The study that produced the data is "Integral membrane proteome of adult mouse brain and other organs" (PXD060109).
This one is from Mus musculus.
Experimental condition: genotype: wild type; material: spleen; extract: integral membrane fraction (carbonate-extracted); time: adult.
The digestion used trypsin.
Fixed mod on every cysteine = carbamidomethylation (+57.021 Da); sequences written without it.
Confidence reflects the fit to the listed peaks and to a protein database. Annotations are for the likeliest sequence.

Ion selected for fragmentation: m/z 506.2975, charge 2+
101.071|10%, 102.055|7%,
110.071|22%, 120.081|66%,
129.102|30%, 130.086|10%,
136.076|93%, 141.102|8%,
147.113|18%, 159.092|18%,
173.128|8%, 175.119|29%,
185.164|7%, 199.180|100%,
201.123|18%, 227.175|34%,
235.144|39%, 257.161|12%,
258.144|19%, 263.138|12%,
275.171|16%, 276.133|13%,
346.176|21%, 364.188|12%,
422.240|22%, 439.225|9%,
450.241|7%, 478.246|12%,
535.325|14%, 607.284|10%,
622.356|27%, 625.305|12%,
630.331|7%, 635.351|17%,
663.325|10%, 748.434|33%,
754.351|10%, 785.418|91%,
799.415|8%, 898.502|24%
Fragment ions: y1 +K 147.113, y2 +Q 275.171, y3 +F 422.240, y4 +L 535.325, y5 +S 622.356, y6 +Y 785.418, y7 +L 898.502, b2 +IL 227.175, y1-H2O 129.102, y1-NH3 130.086, y2-H2O 257.161, y2-NH3 258.144, a2 199.180, SL-CO internal 173.128, SL internal 201.123, FQ internal 276.133, LYS-H2O internal 346.176, LYS internal 364.188, imm(Q) 101.071, imm(F) 120.081, imm(Y) 136.076
Leading candidate: ILYSLFQK
Match confidence: 99%
Could also be: nothing close
Modifications: none; Theoretical neutral mass: 1010.5801 Da; Precursor error: +0.4 ppm; Bonds covered: 7 of 7; Source protein: Gamma-parvin (Parvg, Q9ERD8); Residues the ladder does not order: none